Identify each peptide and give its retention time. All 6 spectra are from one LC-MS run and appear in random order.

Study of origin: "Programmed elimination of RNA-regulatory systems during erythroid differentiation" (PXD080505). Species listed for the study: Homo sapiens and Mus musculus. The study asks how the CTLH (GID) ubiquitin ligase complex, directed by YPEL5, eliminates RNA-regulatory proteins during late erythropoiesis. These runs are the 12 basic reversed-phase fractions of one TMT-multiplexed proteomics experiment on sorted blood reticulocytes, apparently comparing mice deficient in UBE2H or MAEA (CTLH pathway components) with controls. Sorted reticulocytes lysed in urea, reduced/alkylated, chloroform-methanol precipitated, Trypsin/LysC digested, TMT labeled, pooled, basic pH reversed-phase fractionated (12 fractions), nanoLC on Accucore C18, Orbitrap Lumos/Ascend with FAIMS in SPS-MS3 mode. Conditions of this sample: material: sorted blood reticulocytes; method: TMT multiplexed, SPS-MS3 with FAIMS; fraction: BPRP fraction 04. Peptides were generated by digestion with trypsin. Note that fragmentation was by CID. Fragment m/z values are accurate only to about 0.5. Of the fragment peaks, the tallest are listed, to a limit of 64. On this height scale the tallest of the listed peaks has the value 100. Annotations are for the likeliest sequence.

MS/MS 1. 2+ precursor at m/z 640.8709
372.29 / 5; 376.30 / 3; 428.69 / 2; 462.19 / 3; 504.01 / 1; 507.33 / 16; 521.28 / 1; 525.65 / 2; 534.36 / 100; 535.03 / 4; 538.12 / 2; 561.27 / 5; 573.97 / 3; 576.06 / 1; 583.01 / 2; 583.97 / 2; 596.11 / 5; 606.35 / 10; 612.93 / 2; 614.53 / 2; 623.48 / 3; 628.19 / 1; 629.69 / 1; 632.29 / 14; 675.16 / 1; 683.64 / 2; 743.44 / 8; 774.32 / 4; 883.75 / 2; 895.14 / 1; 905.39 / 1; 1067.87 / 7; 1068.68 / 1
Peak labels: [(372.29, "y4²⁺"), (376.30, "y1"), (428.69, "y5²⁺"), (507.33, "y2"), (521.28, "b5-NH3"), (534.36, "y7²⁺"), (606.35, "y3"), (743.44, "y4"), (774.32, "b7")]
Sequences that fit:
#1 NVPNLHVMK[TMT6plex] | 99%
tR = 14.0 min

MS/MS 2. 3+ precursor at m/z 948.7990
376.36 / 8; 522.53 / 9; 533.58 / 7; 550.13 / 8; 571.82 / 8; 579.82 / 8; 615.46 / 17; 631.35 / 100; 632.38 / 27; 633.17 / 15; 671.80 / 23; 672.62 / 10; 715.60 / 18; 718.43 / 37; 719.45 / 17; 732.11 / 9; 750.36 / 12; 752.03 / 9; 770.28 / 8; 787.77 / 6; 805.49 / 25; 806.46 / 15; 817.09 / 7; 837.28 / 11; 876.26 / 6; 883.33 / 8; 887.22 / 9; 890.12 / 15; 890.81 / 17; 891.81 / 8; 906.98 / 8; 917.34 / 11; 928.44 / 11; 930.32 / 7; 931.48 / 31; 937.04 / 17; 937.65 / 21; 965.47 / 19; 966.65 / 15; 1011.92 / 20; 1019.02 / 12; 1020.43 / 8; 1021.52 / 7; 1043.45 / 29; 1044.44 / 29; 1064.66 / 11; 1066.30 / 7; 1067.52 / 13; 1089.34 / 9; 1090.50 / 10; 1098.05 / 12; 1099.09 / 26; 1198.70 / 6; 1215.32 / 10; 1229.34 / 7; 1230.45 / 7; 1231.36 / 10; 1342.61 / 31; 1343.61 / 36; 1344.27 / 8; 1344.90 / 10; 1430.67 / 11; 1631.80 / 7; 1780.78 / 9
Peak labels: [(376.36, "y1"), (579.82, "b9²⁺"), (615.46, "b10²⁺"), (631.35, "y4"), (632.38, "y4 iso1"), (671.80, "b11²⁺"), (715.60, "b12²⁺"), (718.43, "y5"), (719.45, "y5 iso1"), (750.36, "b13-H2O²⁺ or b13-NH3²⁺"), (752.03, "y12²⁺"), (805.49, "y6"), (806.46, "y6 iso1"), (890.12, "b15²⁺"), (930.32, "b7"), (931.48, "b16-H2O²⁺"), (965.47, "y7"), (966.65, "y7 iso1"), (1020.43, "b17²⁺"), (1043.45, "b8"), (1342.61, "b11"), (1631.80, "b14")]
Sequences that fit:
#1 [TMT6plex]-PMGTDQAIDALSSDFTC[Carbamidomethyl]SSPTGK[TMT6plex] | 99%
tR = 78.8 min

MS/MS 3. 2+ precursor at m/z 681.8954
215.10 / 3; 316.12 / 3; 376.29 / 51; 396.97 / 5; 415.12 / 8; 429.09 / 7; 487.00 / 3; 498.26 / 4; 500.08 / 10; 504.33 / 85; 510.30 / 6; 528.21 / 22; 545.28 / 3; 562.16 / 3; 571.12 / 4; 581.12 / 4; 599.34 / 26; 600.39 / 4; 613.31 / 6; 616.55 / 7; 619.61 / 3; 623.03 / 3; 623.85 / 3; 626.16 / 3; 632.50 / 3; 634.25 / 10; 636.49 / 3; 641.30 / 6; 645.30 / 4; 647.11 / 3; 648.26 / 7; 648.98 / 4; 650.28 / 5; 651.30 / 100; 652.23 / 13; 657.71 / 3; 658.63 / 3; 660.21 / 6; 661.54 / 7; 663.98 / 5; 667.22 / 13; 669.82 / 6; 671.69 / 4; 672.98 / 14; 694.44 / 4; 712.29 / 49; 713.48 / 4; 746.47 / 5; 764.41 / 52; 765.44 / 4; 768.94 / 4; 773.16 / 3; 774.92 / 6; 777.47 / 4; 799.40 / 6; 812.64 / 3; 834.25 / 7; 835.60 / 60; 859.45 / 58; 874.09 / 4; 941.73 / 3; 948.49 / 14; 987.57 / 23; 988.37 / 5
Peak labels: [(215.10, "b2"), (316.12, "a3"), (376.29, "y1"), (415.12, "b4"), (504.33, "y2"), (528.21, "b5"), (599.34, "b6"), (600.39, "b6 iso1"), (634.25, "y3-NH3"), (651.30, "y3"), (652.23, "y3 iso1"), (672.98, "prec-H2O²⁺"), (694.44, "b7-H2O"), (712.29, "b7"), (713.48, "b7 iso1"), (746.47, "y4-H2O"), (764.41, "y4"), (765.44, "y4 iso1"), (835.60, "y5"), (859.45, "b8"), (948.49, "y6"), (987.57, "b9")]
Sequences that fit:
#1 VDEAIALFQK[TMT6plex] | 99%
tR = 59.8 min

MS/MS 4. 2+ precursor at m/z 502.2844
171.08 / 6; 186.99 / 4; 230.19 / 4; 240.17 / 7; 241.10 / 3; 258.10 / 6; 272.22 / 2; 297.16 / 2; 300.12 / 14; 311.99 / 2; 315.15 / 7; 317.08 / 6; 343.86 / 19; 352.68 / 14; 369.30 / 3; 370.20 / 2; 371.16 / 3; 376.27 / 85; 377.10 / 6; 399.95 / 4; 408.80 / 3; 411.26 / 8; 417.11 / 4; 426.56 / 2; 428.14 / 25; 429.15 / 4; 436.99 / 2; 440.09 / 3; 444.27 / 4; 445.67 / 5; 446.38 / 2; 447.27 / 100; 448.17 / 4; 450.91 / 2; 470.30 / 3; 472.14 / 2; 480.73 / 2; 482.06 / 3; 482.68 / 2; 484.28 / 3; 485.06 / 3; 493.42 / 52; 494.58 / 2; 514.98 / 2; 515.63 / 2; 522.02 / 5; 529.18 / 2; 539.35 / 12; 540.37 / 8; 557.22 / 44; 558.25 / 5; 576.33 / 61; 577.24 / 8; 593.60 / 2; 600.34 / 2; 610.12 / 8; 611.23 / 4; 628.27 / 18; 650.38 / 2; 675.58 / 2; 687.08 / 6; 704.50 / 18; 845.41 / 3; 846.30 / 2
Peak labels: [(171.08, "b2"), (272.22, "a3"), (300.12, "b3"), (343.86, "y4-H2O²⁺"), (352.68, "y4²⁺"), (376.27, "y1"), (377.10, "y1 iso1"), (428.14, "b4"), (429.15, "b4 iso1"), (445.67, "y6²⁺"), (447.27, "y2"), (448.17, "y2 iso1"), (493.42, "prec-H2O²⁺"), (539.35, "b5-H2O"), (557.22, "b5"), (576.33, "y3"), (577.24, "y3 iso1"), (610.12, "b6-H2O"), (628.27, "b6"), (704.50, "y4")]
Sequences that fit:
#1 LGEQEAK[TMT6plex] | 99%
tR = 6.8 min

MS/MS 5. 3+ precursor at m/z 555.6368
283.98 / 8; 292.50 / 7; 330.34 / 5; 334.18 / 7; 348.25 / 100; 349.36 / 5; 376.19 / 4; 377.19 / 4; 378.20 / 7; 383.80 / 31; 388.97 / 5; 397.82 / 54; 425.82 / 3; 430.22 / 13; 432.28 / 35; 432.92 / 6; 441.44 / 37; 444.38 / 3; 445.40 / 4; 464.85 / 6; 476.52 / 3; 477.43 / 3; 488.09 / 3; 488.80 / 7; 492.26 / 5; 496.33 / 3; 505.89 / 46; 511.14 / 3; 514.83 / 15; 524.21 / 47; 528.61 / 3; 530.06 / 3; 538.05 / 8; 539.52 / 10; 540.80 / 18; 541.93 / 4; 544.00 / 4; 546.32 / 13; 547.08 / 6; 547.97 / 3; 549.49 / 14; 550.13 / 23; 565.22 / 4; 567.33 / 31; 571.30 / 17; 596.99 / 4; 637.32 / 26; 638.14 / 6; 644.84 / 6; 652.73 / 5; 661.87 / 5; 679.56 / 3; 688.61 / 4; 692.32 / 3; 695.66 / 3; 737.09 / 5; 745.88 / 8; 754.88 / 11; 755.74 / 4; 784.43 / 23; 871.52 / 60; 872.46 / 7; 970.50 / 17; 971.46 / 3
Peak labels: [(348.25, "b4²⁺"), (383.80, "y6-H2O²⁺"), (397.82, "b5²⁺"), (430.22, "b2"), (432.28, "b6-H2O²⁺"), (441.44, "b6²⁺"), (505.89, "b7-H2O²⁺"), (514.83, "b7²⁺"), (524.21, "y4"), (540.80, "y9-H2O²⁺"), (567.33, "b3"), (571.30, "b8²⁺"), (637.32, "y5"), (638.14, "y5 iso1"), (644.84, "b9²⁺"), (745.88, "b11²⁺"), (784.43, "y6"), (871.52, "y7"), (872.46, "y7 iso1"), (970.50, "y8"), (971.46, "y8 iso1")]
Sequences that fit:
#1 [TMT6plex]-SLHQVSFLFSDR | 99%
tR = 60.6 min

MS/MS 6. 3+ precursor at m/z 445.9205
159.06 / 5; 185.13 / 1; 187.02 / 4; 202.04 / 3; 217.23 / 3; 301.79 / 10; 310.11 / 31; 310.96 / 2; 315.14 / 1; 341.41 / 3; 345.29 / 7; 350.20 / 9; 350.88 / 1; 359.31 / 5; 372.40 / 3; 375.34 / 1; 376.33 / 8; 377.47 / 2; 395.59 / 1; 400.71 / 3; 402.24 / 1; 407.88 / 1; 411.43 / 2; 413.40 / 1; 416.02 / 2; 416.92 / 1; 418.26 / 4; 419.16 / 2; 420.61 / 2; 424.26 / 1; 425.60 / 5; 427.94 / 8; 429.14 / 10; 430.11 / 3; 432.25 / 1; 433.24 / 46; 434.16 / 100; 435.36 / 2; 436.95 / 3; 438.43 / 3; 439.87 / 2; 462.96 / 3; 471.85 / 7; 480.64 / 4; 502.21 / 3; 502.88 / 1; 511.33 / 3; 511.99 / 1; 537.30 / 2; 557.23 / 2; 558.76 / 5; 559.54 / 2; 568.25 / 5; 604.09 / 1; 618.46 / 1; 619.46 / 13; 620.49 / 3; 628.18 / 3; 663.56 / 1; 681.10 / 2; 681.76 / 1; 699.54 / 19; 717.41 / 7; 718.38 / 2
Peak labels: [(159.06, "Imm-W"), (310.11, "y3²⁺ or b3²⁺"), (345.29, "b1"), (350.20, "b4-H2O²⁺"), (376.33, "y1"), (377.47, "y1 iso1"), (433.24, "y2"), (619.46, "y3"), (620.49, "y3 iso1"), (717.41, "b4"), (718.38, "b4 iso1")]
Sequences that fit:
#1 [TMT6plex]-DSWVWGK[TMT6plex] | 98%
tR = 10.7 min